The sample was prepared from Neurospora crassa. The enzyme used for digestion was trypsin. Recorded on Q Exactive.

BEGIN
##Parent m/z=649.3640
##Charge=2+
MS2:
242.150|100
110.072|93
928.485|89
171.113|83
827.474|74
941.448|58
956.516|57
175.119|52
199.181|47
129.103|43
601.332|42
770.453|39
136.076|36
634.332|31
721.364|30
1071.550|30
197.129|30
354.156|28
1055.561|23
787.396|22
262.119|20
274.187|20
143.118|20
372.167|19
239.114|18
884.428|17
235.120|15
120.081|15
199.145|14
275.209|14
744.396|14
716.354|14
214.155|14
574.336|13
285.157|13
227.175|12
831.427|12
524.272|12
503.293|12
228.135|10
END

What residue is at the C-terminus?
It is arginine (R).

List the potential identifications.
IIGNLADTPEVR 95%

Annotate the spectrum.
y_1 (175.119), a_2 (199.181), b_2 (227.175), y_2 (274.187), y_5 (601.332), y_6 (716.354), y_7 (787.396), y_10 (1071.550)
Probably mixed in: AGIVEGPVAAVSAR (2+, m/z 648.87): b_3 (242.150), y_5 (503.293), y_8 (770.453), y_9 (827.474), y_10 (956.516)